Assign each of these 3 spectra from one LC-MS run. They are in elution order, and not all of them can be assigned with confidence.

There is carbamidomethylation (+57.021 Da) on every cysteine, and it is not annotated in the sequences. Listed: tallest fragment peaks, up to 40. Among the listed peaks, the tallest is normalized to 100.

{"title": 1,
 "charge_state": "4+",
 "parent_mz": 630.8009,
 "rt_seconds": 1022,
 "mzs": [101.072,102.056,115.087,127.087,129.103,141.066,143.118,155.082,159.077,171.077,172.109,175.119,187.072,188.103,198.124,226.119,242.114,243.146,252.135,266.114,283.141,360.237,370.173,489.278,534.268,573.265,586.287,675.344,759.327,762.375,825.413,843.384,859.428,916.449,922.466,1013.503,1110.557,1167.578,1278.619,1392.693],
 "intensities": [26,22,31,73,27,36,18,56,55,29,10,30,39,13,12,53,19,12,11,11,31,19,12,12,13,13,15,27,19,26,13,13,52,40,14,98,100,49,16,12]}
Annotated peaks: 101.072 = Imm-Q, 102.056 = Imm-E, 127.087 = internal GP-CO, 155.082 = internal GP, 159.077 = a2, 171.077 = internal P[Oxidation]G, 172.109 = y3-NH3²⁺, 175.119 = y1, 187.072 = b2, 198.124 = internal PQ-CO, 226.119 = internal PQ, 242.114 = internal P[Oxidation]GA, 243.146 = internal NK, 252.135 = internal GPP, 283.141 = internal GPQ, 360.237 = y3, 370.173 = internal P[Oxidation]GAAG, 489.278 = y4, 534.268 = internal PQGPPG, 573.265 = b6, 675.344 = y6, 759.327 = b8, 762.375 = y7, 859.428 = y8, 916.449 = y9, 1013.503 = y10, 1110.557 = y11, 1167.578 = y12, 1278.619 = y13-NH3, 1392.693 = y14
Best hit: GESGNKGEP[Oxidation]GAAGPQGPPGPSGEEGKR
Probability: 65%
Close rivals: none in contention

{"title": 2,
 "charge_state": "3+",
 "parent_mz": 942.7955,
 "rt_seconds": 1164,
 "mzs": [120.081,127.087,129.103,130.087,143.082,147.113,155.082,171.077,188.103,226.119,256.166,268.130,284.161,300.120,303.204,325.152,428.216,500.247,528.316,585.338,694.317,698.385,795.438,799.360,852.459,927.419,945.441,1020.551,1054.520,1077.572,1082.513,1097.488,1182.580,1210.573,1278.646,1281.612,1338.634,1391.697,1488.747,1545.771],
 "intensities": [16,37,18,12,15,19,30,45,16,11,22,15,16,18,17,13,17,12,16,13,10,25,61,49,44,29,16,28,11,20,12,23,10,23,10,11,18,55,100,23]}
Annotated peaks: 127.087 = internal GP-CO, 129.103 = y1-H2O, 130.087 = y1-NH3, 143.082 = internal P[Oxidation]G-CO, 147.113 = y1, 155.082 = internal GP, 171.077 = internal P[Oxidation]G, 226.119 = internal PQ, 268.130 = internal GPP[Oxidation], 284.161 = internal P[Oxidation]GI, 300.120 = internal P[Oxidation]GE, 303.204 = y3, 325.152 = internal GPP[Oxidation]G, 428.216 = internal P[Oxidation]GEK, 528.316 = y5, 585.338 = y6, 698.385 = y7, 795.438 = y8, 799.360 = b9, 852.459 = y9, 927.419 = b11, 1020.551 = y11, 1077.572 = y12, 1097.488 = b13, 1182.580 = a14, 1210.573 = b14, 1278.646 = y15, 1281.612 = b15, 1338.634 = b16, 1391.697 = y16, 1488.747 = y17, 1545.771 = y18
Best hit: GAP[Oxidation]GEKGEGGAP[Oxidation]GIAGPP[Oxidation]GGSGPAGPP[Oxidation]GPQGVK
Probability: 50%
Close rivals: none in contention

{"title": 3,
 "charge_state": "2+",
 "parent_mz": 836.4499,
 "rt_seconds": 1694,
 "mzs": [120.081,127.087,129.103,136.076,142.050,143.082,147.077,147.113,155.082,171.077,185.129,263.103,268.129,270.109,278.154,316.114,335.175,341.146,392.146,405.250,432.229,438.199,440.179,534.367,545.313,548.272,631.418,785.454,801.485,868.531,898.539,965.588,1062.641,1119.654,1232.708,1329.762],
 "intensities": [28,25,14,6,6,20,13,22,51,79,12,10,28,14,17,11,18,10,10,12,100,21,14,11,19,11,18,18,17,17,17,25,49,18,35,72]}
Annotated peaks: 127.087 = internal GP-CO, 129.103 = y1-H2O, 143.082 = internal P[Oxidation]G-CO, 147.113 = y1, 155.082 = internal GP, 171.077 = internal P[Oxidation]G, 268.129 = internal P[Oxidation]GP, 278.154 = y2, 335.175 = y3, 405.250 = internal PPPI, 432.229 = y4, 438.199 = internal P[Oxidation]GPP[Oxidation]G, 440.179 = b5, 534.367 = internal PPIIL, 545.313 = y5, 631.418 = internal PPPIIL, 868.531 = y8, 965.588 = y9, 1062.641 = y10, 1119.654 = y11, 1232.708 = y12, 1329.762 = y13
Best hit: GDP[Oxidation]GPP[Oxidation]GPPPIILPGMK
Probability: 35%
Close rivals: none in contention

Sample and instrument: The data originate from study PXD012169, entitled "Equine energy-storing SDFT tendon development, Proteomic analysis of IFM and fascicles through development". The specimen is from Equus caballus. Conditions of this sample: material: superficial digital flexor tendon interfascicular matrix; time: 0 days (not weight-bearing). Proteins were digested with trypsin. The experiment used Q Exactive as its mass spectrometer.